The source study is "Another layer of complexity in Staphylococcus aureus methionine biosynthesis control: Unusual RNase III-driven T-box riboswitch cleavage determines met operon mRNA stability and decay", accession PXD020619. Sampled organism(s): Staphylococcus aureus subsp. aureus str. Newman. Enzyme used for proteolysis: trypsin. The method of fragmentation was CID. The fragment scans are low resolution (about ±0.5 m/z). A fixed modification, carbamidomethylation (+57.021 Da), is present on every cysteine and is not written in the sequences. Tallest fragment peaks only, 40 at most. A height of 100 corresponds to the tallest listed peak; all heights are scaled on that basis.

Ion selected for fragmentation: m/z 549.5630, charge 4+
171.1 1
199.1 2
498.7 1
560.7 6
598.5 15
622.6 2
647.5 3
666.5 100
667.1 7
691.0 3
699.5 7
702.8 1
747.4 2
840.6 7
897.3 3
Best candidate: VVGFIGELHPILAADNDLK(+8)R(+10) - 90%
Chemical formula: C87[13C]12H161N21[15N]6O28
Calculated monoisotopic mass: 2194.2229 Da
Precursor error: -0.0 ppm
Bond coverage: 7 of 19
Protein: Phenylalanine--tRNA ligase beta subunit (pheT, A0A0H3K7K4)
Observed mass: 2194.223 Da
Fragment matches:
199.1	b2
560.7	y15+++
598.5	y16+++
647.5	y17+++
666.5	y18+++
691.0	y12++
699.5	y19+++
747.4	y13++
840.6	y15++
897.3	y16++